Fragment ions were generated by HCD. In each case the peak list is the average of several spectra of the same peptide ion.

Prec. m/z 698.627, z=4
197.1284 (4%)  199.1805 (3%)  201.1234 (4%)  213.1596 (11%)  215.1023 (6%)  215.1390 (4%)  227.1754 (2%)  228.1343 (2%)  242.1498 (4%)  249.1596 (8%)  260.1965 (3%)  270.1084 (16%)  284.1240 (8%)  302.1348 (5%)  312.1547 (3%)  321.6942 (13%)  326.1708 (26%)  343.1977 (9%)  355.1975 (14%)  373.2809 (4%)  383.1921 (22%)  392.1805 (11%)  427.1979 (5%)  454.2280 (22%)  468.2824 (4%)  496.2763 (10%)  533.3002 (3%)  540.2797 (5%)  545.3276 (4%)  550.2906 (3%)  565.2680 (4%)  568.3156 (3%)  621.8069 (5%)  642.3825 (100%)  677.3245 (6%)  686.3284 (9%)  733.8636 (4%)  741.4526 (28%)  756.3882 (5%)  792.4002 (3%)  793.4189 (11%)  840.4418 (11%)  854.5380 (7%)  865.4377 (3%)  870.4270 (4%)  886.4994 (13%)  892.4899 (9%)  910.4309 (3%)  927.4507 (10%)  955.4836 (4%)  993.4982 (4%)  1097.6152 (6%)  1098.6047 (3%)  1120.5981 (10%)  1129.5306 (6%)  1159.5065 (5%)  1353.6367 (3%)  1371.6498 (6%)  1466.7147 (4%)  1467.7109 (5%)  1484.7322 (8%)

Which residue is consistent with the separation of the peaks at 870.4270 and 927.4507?
Between the peaks lies a gap of 57.0237, matching glycine (G), for which the residue mass is 57.0215.

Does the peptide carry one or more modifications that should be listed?
Yes, as follows: oxidation on W10.

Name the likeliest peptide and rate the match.
* VINDKGENGW[Oxidation]LEIPIDQLVPGDIIK - confident

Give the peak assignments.
- y2, 260.1965
- y3, 373.2809
- y5, 545.3276
- y6, 642.3825
- y6^2, 321.6942
- y7, 741.4526
- y8, 854.5380
- y10, 1097.6152
- b2, 213.1596
- b7, 756.3882
- b8, 870.4270
- b9, 927.4507
- b10, 1129.5306
- b10^2, 565.2680
- b11^2, 621.8069
- b12, 1371.6498
- b12^2, 686.3284
- b13, 1484.7322
- b9-NH3, 910.4309
- b12-H2O, 1353.6367
- b12-H2O^2, 677.3245
- b13-H2O, 1466.7147
- b13-NH3, 1467.7109
- b13-H2O^2, 733.8636
- internal-VP, 197.1284
- internal-II-CO, 199.1805
- internal-II, 227.1754
- internal-IN, 228.1343
- internal-QL, 242.1498
- internal-PGD, 270.1084
- internal-PID, 326.1708
- internal-PGDI, 383.1921
- internal-PIDQ, 454.2280
- internal-PGDII, 496.2763
- y10 isotope, 1098.6047

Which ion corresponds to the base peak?
The identity of the m/z 642.3825 peak is y6: the last 6 residues (PGDIIK), charge 1+.

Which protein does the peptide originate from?
Magnesium-transporting ATPase, P-type 1 (mgtA, P0ABB8), residues 162 to 186.

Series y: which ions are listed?
y2, y3, y5, y6, y7, y8 and y10.

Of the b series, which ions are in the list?
b2, b7, b8, b9, b10, b11, b12 and b13.